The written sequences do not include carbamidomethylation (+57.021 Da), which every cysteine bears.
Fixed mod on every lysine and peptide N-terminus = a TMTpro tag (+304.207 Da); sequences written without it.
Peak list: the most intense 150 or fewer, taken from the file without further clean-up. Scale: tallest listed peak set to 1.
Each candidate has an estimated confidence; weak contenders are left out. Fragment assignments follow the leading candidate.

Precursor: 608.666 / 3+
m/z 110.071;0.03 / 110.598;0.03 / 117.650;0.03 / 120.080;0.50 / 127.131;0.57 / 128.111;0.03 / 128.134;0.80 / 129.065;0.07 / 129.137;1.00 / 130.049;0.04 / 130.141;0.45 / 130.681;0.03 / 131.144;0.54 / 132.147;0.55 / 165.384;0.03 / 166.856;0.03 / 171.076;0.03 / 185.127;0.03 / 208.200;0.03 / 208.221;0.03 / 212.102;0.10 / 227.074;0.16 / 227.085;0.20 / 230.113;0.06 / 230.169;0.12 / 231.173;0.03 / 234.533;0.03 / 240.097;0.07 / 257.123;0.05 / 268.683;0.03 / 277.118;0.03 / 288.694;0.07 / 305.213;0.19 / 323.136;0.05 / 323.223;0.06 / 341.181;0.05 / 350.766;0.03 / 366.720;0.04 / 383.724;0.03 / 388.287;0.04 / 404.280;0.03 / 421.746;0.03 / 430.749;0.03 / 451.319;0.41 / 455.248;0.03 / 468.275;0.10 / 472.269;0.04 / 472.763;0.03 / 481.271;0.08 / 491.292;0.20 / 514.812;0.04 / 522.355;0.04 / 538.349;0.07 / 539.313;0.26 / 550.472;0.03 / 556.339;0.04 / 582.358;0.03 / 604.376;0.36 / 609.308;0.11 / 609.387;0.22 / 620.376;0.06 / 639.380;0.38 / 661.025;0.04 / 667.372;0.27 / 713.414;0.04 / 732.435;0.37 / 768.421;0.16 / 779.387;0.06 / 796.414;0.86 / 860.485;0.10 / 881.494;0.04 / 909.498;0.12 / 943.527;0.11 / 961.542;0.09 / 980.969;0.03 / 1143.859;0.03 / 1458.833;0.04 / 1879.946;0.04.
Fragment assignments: 120.080 is F immonium, 127.131 is reporter, 128.134 is reporter, 129.137 is reporter, 130.141 is reporter, 131.144 is reporter, 132.147 is reporter, 277.118 is int(FE), 305.213 is intact tag, 451.319 is y1, 468.275 is b1, 539.313 is b2, 582.358 is y2, 639.380 is y3, 667.372 is b3, 768.421 is y4, 779.387 is b4-NH3, 796.414 is b4, 909.498 is b5
Best match: YAQEIFEGMK
Match confidence: confident
Monoisotopic mass: 1822.9785 Da | Precursor neutral mass: 1822.976 Da | Residues the ladder does not order: none

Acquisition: The enzyme used for digestion was trypsin. The experiment used Orbitrap Exploris 480 as its mass spectrometer. Fragments with a clear isotope pattern were recalculated as singly charged ions.